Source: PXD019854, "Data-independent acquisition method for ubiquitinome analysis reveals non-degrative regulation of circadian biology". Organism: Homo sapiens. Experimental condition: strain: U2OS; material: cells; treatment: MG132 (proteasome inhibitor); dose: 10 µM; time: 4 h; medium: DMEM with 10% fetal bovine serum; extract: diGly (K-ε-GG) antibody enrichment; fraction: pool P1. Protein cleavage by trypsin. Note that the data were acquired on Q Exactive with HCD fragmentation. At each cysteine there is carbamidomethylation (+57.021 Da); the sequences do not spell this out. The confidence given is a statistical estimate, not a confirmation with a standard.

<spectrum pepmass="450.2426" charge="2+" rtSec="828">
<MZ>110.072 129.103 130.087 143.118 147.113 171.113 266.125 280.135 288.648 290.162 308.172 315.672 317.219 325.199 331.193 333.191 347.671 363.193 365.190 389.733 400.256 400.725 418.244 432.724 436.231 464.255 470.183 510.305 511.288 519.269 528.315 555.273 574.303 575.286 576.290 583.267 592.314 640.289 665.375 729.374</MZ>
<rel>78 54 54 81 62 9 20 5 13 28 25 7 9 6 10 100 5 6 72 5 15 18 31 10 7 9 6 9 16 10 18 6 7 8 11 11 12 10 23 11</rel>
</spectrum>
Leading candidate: GLHQM[+15.9949]GIK (0.99)
Theoretical neutral mass: 898.4695 Da; Backbone bonds with an ion: 6 of 7; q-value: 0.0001; Order not fixed by the main ion series: G1-L2
Labelled peaks:
ion	m/z
imm H	110.072
y1-H2O	129.103
y1-NH3	130.087
a2	143.118
y1	147.113
b2	171.113
int. HQ	266.125
b3-H2O	290.162
b3	308.172
y3	317.219
y6-CH4SO++	333.191
y6++	365.190
y4-CH4SO	400.256
prec-CH4SO++	418.244
b4	436.231
y4	464.255
int. HQM[+15.9949]G	470.183
b5-CH4SO	519.269
y5-CH4SO	528.315
a5	555.273
y5-NH3	575.286
b6-CH4SO	576.290
b5	583.267
y5	592.314
b6	640.289
y6-CH4SO	665.375
y6	729.374